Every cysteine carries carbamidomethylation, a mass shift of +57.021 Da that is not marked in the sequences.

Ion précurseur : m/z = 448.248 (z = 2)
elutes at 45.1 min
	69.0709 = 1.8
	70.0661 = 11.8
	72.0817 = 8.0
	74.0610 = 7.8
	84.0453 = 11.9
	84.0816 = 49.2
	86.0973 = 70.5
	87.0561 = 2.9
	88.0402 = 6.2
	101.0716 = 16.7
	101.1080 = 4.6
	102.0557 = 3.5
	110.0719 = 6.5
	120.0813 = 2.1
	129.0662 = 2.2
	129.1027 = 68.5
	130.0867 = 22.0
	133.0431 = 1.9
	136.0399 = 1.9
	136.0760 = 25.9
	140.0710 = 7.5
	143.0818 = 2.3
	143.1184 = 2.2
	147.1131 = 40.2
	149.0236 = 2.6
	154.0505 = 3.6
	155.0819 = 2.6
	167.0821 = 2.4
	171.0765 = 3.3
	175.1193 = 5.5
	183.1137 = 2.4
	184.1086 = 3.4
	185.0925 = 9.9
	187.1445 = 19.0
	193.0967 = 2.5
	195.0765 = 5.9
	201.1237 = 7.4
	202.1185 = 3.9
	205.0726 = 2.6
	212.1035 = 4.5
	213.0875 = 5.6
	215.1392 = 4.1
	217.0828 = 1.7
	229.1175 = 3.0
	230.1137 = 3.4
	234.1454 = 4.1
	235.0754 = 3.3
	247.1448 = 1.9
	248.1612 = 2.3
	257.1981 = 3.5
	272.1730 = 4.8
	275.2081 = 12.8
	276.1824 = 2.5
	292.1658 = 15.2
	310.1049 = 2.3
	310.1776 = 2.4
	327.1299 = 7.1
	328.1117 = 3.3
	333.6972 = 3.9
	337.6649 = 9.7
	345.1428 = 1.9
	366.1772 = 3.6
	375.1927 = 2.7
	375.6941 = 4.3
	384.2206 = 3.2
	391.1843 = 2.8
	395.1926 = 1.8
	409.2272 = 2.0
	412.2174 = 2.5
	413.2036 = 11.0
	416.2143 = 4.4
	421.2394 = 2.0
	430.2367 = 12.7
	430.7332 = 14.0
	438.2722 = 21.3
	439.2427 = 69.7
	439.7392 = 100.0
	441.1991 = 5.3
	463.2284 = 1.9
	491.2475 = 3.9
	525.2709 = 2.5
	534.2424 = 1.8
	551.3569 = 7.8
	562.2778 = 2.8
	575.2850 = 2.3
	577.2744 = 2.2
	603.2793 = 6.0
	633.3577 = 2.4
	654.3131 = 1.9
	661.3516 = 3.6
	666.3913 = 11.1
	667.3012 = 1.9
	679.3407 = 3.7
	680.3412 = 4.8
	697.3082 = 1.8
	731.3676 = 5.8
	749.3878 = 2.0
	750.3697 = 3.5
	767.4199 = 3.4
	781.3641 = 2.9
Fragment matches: {"74.06": "imm. T", "84.05": "imm. Q-NH3", "84.08": "imm. K-NH3", "86.10": "imm. L/I", "88.04": "imm. D", "101.07": "a1", "101.11": "imm. K", "129.10": "y1-H2O", "130.09": "y1-NH3", "136.08": "imm. Y", "147.11": "y1", "201.12": "internal DI-CO", "202.12": "a2", "212.10": "b2-H2O", "213.09": "b2-NH3", "217.08": "internal TD", "229.12": "internal DI", "230.11": "b2", "257.20": "y2-H2O", "275.21": "y2", "276.18": "y4++", "292.17": "internal YK", "327.13": "b3-H2O", "328.11": "b3-NH3", "333.70": "y5++", "345.14": "b3", "375.19": "b6++", "384.22": "y6++", "421.24": "y3-NH3", "438.27": "y3", "439.24": "parent-H2O++", "439.74": "parent-NH3++", "441.20": "b4-NH3", "551.36": "y4", "603.28": "b5-H2O", "666.39": "y5", "731.37": "b6-H2O", "749.39": "b6", "767.42": "y6"}
Candidate peptides:
#1 QTDIYKK (0.99)
Explained intensity: 71%; Protein: Enhancer of mRNA-decapping protein 3 (EDC3, P39998); Species: Saccharomyces cerevisiae; Measured neutral mass: 894.481 Da; Order taken from the database: none

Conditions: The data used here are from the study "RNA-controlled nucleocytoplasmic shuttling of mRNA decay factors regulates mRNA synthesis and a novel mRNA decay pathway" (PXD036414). Organism: Saccharomyces cerevisiae. FLAG-tagged Xrn1 interactome affinity purified from yeast, separated by SDS-PAGE, in-gel trypsin digestion, LC-MS/MS on Q Exactive. Conditions of this sample: treatment: anti-FLAG pull-down (bait Xrn1-FLAG); extract: SDS-PAGE in-gel tryptic digest. Protease used: trypsin. Instrument = Q Exactive; fragmentation = HCD.